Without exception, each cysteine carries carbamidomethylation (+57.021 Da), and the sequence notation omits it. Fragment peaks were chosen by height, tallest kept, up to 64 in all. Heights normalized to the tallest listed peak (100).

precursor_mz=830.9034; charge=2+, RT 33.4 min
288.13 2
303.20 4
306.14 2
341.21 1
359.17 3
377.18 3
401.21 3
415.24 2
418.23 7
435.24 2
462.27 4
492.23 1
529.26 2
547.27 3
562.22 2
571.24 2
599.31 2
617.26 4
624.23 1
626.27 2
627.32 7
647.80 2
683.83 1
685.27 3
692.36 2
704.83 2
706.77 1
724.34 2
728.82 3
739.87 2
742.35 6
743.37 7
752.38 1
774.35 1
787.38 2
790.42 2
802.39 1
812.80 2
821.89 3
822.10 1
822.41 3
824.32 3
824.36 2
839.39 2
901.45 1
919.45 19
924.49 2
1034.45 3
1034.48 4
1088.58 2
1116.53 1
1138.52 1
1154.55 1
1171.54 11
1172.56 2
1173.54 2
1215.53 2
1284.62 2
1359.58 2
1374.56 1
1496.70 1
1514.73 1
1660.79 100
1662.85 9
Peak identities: 303.20 y3 +GVK, 418.23 y4 +N(deam), 547.27 y5 +E, 822.41 y8 +AGF, 919.45 y9 +P, 1034.48 y10 +D, 1171.54 y11 +H, 1284.62 y12 +L, 802.39 y15 2+ +FTA, 306.14 b3 +GFT, 377.18 b4 +A, 627.32 b6 +LH, 742.35 b7 +D, 529.26 y5-H2O, 901.45 y9-H2O, 288.13 b3-H2O, 359.17 b4-H2O, 724.34 b7-H2O, 821.89 p-H2O 2+, 1660.79 p, 617.26 internal PAGFEN(deam)
Candidate: GFTALHDPAGFEN(deam)GVK
Probability correct: 99%
Modified residues: deamidation on N13
Chemical formula: C75H109N19O24
Calculated monoisotopic mass: 1659.7893 Da
Mass error: +1.8 ppm
Explained intensity: 67%
Backbone bonds with an ion: 10 of 15
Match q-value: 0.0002
Source protein: Carboxymethylenebutenolidase (CCNA_00511, A0A0H3C611)
Protein positions: 70-85
Taxon: Caulobacter vibrioides
Stretches of unproven order: F2-T3, A9-F11, G14-K16

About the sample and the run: The sample analysed here came from Caulobacter vibrioides NA1000. The sample: strain: NA1000; material: whole cells. The digestion used trypsin. Spectra from timsTOF Pro.